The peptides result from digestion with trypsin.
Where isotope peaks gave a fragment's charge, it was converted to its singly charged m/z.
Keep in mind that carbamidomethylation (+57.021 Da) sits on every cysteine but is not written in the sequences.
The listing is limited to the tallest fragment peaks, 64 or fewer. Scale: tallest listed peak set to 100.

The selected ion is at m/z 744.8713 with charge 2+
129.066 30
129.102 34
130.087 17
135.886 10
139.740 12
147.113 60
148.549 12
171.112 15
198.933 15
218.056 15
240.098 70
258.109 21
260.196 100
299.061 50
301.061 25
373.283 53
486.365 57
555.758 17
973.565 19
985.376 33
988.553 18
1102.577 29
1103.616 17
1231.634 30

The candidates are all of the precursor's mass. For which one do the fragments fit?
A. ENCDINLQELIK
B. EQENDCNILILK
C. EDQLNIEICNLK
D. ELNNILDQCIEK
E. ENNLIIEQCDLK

Candidate B, EQENDCNILILK. The matched b and y ions number 3 for A, 8 for B, 2 for C, 1 for D and 2 for E.

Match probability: 99%
Matched peaks:
- y1, 147.113
- y2, 260.196
- y3, 373.283
- y4, 486.365
- y8, 988.553
- y9, 1102.577
- y10, 1231.634
- b2, 258.109
- y1-H2O, 129.102
- y1-NH3, 130.087
- b2-H2O, 240.098
- b8-H2O, 985.376